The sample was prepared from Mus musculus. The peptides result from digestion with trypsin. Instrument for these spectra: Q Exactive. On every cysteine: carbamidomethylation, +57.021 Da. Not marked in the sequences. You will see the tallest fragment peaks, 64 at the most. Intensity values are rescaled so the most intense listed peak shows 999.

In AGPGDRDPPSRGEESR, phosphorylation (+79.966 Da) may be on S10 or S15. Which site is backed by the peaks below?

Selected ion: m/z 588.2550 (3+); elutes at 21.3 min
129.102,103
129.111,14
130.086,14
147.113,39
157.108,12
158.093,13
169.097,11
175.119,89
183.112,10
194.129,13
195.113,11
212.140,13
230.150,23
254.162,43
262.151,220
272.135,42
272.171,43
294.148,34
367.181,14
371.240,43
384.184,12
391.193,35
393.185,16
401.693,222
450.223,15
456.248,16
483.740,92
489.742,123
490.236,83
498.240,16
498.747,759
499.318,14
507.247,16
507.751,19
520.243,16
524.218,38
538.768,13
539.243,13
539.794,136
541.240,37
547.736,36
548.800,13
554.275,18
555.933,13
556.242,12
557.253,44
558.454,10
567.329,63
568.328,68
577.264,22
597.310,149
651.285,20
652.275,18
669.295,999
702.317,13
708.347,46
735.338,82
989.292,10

S10 is the modified position, so the peptide reads AGPGDRDPPS(ph)RGEESR. The assignment to S10 agrees with y2 at 262.151, y3 at 391.193 and y5 at 577.264, while the assignment to S15 does not.

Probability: 99%
Explained peaks:
* 175.119 = y1
* 262.151 = y2
* 391.193 = y3
* 520.243 = y4
* 577.264 = y5
* 367.181 = y6 2+
* 547.736 = y9 2+
* 554.275 = b6
* 669.295 = b7
* 157.108 = y1-H2O
* 158.093 = y1-NH3
* 401.693 = y7-H3PO4 2+
* 450.223 = y8-H3PO4 2+
* 498.747 = y9-H3PO4 2+
* 651.285 = b7-H2O
* 652.275 = b7-NH3
* 702.317 = b14-H3PO4 2+
* 195.113 = int. PP
* 272.135 = int. DR
* 541.240 = int. PGDRD